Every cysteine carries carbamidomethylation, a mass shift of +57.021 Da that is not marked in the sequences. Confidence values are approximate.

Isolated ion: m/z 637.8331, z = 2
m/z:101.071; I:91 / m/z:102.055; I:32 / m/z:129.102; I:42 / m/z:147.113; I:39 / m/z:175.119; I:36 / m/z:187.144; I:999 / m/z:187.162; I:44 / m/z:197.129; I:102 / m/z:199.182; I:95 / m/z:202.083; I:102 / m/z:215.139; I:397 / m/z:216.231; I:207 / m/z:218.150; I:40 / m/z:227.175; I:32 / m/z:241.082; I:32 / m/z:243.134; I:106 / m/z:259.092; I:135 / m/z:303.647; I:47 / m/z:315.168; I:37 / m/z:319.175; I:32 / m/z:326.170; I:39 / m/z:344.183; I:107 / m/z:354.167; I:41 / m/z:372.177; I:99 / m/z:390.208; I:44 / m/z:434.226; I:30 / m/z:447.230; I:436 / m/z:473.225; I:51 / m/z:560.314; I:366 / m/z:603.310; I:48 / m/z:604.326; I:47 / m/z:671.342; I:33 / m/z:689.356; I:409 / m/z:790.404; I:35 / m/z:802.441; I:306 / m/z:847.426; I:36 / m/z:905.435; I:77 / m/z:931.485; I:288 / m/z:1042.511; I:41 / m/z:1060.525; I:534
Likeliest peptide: TLEELEIGASGR
Confidence in the match: 99%
Modified residues: none | Elemental formula: C53H91N15O21 | Monoisotopic mass: 1273.6514 Da | Error: +0.2 ppm | Intensity explained: 82% | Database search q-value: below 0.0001 | Protein match: Cysteine--tRNA ligase (cysS, Q8DWA9)
What each peak is:
- 175.119: y1
- 319.175: y3
- 390.208: y4
- 447.230: y5
- 560.314: y6
- 689.356: y7
- 802.441: y8
- 931.485: y9
- 1060.525: y10
- 215.139: b2
- 344.183: b3
- 473.225: b4
- 671.342: y7-H2O
- 1042.511: y10-H2O
- 197.129: b2-H2O
- 326.170: b3-H2O
- 187.144: a2
- 241.082: internal EE-H2O
- 243.134: internal LE
- 259.092: internal EE
- 354.167: internal LEE-H2O
- 372.177: internal LEE
- 102.055: imm. E

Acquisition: In terms of species, the sample is from Streptococcus mutans serotype C. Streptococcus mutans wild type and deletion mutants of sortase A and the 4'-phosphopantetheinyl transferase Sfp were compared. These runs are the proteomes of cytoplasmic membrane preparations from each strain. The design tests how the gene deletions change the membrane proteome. Sample conditions: material: cytoplasmic membrane; medium: Terleckyj defined medium; genotype: sfp deletion. Proteins were proteolysed with trypsin. Mass spectrometer: Q Exactive HF.